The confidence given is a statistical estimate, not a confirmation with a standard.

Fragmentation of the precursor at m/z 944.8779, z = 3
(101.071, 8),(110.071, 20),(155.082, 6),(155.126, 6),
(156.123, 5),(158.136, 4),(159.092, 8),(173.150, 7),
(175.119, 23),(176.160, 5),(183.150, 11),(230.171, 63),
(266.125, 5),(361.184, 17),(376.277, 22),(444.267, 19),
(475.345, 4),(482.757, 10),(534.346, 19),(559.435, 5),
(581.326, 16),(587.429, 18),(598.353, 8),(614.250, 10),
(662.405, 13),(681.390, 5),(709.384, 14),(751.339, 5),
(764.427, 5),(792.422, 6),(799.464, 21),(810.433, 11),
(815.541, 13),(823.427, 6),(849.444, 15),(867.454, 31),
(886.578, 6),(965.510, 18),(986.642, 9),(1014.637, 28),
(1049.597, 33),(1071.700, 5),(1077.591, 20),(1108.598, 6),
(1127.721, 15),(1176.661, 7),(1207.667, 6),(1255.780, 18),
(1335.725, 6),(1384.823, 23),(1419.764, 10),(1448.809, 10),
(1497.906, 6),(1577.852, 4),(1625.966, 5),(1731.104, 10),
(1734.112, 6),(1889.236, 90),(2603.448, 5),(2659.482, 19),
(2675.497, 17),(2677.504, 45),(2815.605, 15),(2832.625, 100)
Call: (tmt)-K(tmt)VEAQLQELQVK(tmt)FNEGER [almost certain]
Elemental formula: C117[13C]12H213N30[15N]3O37
Calculated mass: 2831.6114 Da
Intensity explained: 41%
Order not fixed by the main ion series: V2-E3, F13-E15, G16-E17
Assignments:
(101.071, 8) <immonium Q>,(110.071, 20) <?>,(155.082, 6) <?>,(155.126, 6) <?>,
(156.123, 5) <?>,(158.136, 4) <?>,(159.092, 8) <?>,(173.150, 7) <?>,
(175.119, 23) <y1>,(176.160, 5) <?>,(183.150, 11) <?>,(230.171, 63) <whole tag>,
(266.125, 5) <?>,(361.184, 17) <y3>,(376.277, 22) <?>,(444.267, 19) <?>,
(475.345, 4) <?>,(482.757, 10) <?>,(534.346, 19) <?>,(559.435, 5) <a1>,
(581.326, 16) <?>,(587.429, 18) <b1>,(598.353, 8) <?>,(614.250, 10) <?>,
(662.405, 13) <?>,(681.390, 5) <?>,(709.384, 14) <?>,(751.339, 5) <y6>,
(764.427, 5) <?>,(792.422, 6) <?>,(799.464, 21) <?>,(810.433, 11) <?>,
(815.541, 13) <b3>,(823.427, 6) <?>,(849.444, 15) <?>,(867.454, 31) <?>,
(886.578, 6) <b4>,(965.510, 18) <y14-NH3++>,(986.642, 9) <a5>,(1014.637, 28) <b5>,
(1049.597, 33) <?>,(1071.700, 5) <?>,(1077.591, 20) <?>,(1108.598, 6) <y7>,
(1127.721, 15) <b6>,(1176.661, 7) <?>,(1207.667, 6) <y8>,(1255.780, 18) <b7>,
(1335.725, 6) <y9>,(1384.823, 23) <b8>,(1419.764, 10) <?>,(1448.809, 10) <y10>,
(1497.906, 6) <b9>,(1577.852, 4) <y11>,(1625.966, 5) <b10>,(1731.104, 10) <?>,
(1734.112, 6) <?>,(1889.236, 90) <?>,(2603.448, 5) <?>,(2659.482, 19) <?>,
(2675.497, 17) <?>,(2677.504, 45) <?>,(2815.605, 15) <?>,(2832.625, 100) <p>

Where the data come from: The sample was sourced from Homo sapiens. Sample conditions: strain: iPSC line with NKX2-1 GFP and SFTPC tdTomato reporters; material: iPSC-derived alveolar epithelial type 2 cells; genotype: doxycycline-inducible KRAS G12D in AAVS1; extract: whole proteome; tmt mix: doxycycline vs vehicle. Proteins were cut into peptides with trypsin. Spectrometer: Q Exactive HF-X. Peaks come from MaxQuant's processed lists, in which most multiply charged fragments are given as 1+.